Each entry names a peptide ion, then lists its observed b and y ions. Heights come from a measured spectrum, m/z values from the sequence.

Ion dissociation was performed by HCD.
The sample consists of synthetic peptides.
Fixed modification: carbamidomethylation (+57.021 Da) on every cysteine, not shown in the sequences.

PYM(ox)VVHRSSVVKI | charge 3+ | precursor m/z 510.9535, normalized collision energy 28
132.10 | 28% y1
260.20 | 27% y2
261.12 | 18% b2
359.27 | 6% y3
394.75 | 5% y7++
408.16 | 13% b3
450.23 | 3% b7++
463.28 | 9% y8++
493.75 | 3% b8++
507.23 | 8% b4
512.82 | 11% y9++
537.26 | 21% b9++
562.35 | 17% y10++
586.80 | 66% b10++
606.30 | 3% b5
635.87 | 64% y11++
636.33 | 100% b11++
700.38 | 47% b12++
717.40 | 63% y12++
743.35 | 4% b6
1271.66 | 3% b11

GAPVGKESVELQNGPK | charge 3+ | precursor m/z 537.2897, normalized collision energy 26
129.07 | 12% b2
415.23 | 6% y4
543.29 | 18% y5
643.34 | 53% y12++
656.37 | 29% y6
692.88 | 35% y13++
741.40 | 100% y14++
785.42 | 29% y7

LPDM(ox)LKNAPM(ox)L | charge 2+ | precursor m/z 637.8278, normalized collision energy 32
132.10 | 11% y1
211.14 | 14% b2
279.14 | 22% y2
326.17 | 14% b3
376.19 | 100% y3
447.23 | 10% y4
450.24 | 5% b8++
473.21 | 23% b4
498.76 | 9% b9++
561.27 | 4% y5
572.28 | 17% b10++
581.29 | 93% y10++
586.29 | 10% b5
689.37 | 23% y6
714.39 | 6% b6
802.45 | 12% y7
828.43 | 7% b7
899.47 | 33% b8
949.48 | 9% y8
1064.51 | 22% y9
1161.56 | 6% y10

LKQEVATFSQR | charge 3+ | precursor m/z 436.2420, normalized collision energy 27
175.12 | 9% y1
195.61 | 2% y3++
242.19 | 7% b2
250.15 | 3% b4++
269.14 | 12% y4++
299.68 | 5% b5++
303.18 | 11% y2
319.67 | 7% y5++
335.20 | 2% b6++
370.24 | 4% b3
385.72 | 3% b7++
390.21 | 100% y3
499.29 | 15% b4
537.28 | 86% y4
597.32 | 5% y10++
598.36 | 13% b5
638.33 | 69% y5
669.39 | 13% b6
709.36 | 26% y6
770.44 | 5% b7

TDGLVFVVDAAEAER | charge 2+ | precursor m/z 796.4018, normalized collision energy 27
175.12 | 3% y1
217.08 | 4% b2
274.10 | 27% b3
375.20 | 5% y3
387.19 | 28% b4
486.26 | 18% b5
504.24 | 4% y4
575.28 | 6% y5
633.32 | 8% b6
646.32 | 14% y6
732.39 | 6% b7
761.34 | 25% y7
860.41 | 51% y8
959.48 | 40% y9
1088.56 | 1% b11
1106.55 | 100% y10
1205.62 | 34% y11
1375.72 | 2% y13

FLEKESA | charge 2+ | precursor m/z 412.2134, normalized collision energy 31
177.09 | 16% y2
261.16 | 23% b2
306.13 | 10% y3
338.68 | 3% y6++
390.20 | 3% b3
434.22 | 61% y4
563.27 | 100% y5
647.34 | 5% b5
676.35 | 46% y6
734.37 | 2% b6

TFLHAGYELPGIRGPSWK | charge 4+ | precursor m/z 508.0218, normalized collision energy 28
147.11 | 5% y1
249.12 | 6% b2
333.19 | 23% y2
395.70 | 1% b7++
450.76 | 7% y8++
460.22 | 3% b8++
499.28 | 100% y9++
555.82 | 14% y10++
556.63 | 26% y15+++
570.30 | 2% b5
574.30 | 1% y5
594.32 | 29% y16+++
620.35 | 7% y11++
627.32 | 4% b6
628.32 | 1% b17+++
643.34 | 19% y17+++
701.88 | 3% y12++
730.40 | 13% y6
756.90 | 1% b14++
765.91 | 21% y14++
790.39 | 6% b7
834.44 | 3% y15++
900.51 | 2% y8
919.43 | 20% b8
997.56 | 8% y9
1032.51 | 2% b9

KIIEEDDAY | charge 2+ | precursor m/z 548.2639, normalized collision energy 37
182.08 | 100% y1
242.19 | 5% b2
253.12 | 10% y2
355.27 | 15% b3
484.31 | 6% b4
613.36 | 7% b5
728.38 | 12% b6
843.41 | 27% b7
914.45 | 6% b8

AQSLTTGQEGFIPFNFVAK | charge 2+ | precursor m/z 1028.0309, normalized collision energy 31
147.11 | 5% y1
200.10 | 21% b2
218.15 | 9% y2
287.14 | 19% b3
317.22 | 7% y3
400.22 | 3% b4
464.29 | 7% y4
501.27 | 4% b5
578.33 | 9% y5
659.34 | 5% b7
725.40 | 3% y6
787.39 | 3% b8
822.45 | 100% y7
916.44 | 3% b9
935.53 | 13% y8
1082.60 | 4% y9
1120.53 | 2% b11
1139.62 | 18% y10
1233.61 | 1% b12
1268.67 | 11% y11
1396.73 | 2% y12
1453.75 | 12% y13
1554.80 | 9% y14
1655.84 | 7% y15

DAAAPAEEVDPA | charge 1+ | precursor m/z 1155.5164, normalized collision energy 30
187.07 | 18% b2
187.11 | 71% y2
258.11 | 100% b3
302.13 | 18% y3
329.15 | 65% b4
426.20 | 29% b5
497.24 | 35% b6
626.28 | 71% b7
755.32 | 71% b8
827.38 | 76% y8
854.39 | 35% b9
969.42 | 29% b10

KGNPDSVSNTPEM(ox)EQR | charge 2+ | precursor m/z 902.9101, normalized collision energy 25
175.12 | 17% y1
300.17 | 53% b3
303.18 | 40% y2
512.25 | 96% b5
579.26 | 22% y4
599.28 | 9% b6
698.35 | 66% b7
753.33 | 39% y13++
785.38 | 17% b8
805.35 | 94% y6
810.35 | 21% y14++
838.86 | 45% y15++
899.42 | 27% b9
906.40 | 34% y7
1000.47 | 44% b10
1020.44 | 20% y8
1107.47 | 100% y9
1206.54 | 25% y10
1226.56 | 9% b12
1293.57 | 83% y11
1408.60 | 7% y12
1502.64 | 23% b14
1505.65 | 61% y13
1630.70 | 6% b15
1676.72 | 16% y15

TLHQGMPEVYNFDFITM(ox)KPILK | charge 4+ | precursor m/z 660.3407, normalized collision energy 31
147.11 | 39% y1
187.14 | 12% y3++
215.14 | 15% b2
260.20 | 21% y2
352.20 | 15% b3
383.19 | 9% b7++
423.76 | 6% y7++
447.71 | 15% b8++
470.33 | 48% y4
480.26 | 9% b4
497.24 | 9% b9++
537.28 | 36% b5
553.84 | 18% y9++
598.43 | 15% y5
611.35 | 12% y10++
657.68 | 12% y16+++
668.32 | 100% b6
684.88 | 24% y11++
741.90 | 33% y12++
745.46 | 9% y6
823.44 | 45% y13++
846.51 | 45% y7
872.97 | 18% y14++
894.41 | 61% b8
937.49 | 6% y15++
959.60 | 9% y8
986.02 | 9% y16++
993.48 | 24% b9
1106.66 | 12% y9
1221.69 | 15% y10
1368.76 | 6% y11

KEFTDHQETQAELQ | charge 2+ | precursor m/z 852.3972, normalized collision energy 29
147.08 | 71% y1
258.14 | 6% b2
260.16 | 49% y2
405.21 | 4% b3
460.24 | 5% y4
558.75 | 7% b9++
588.30 | 3% y5
599.77 | 3% y10++
622.78 | 29% b10++
650.29 | 5% y11++
658.30 | 46% b11++
722.82 | 100% b12++
758.35 | 13% b6
779.36 | 49% b13++
886.41 | 10% b7
1015.45 | 13% b8
1116.50 | 10% b9
1244.55 | 11% b10
1315.59 | 6% b11
1444.63 | 12% b12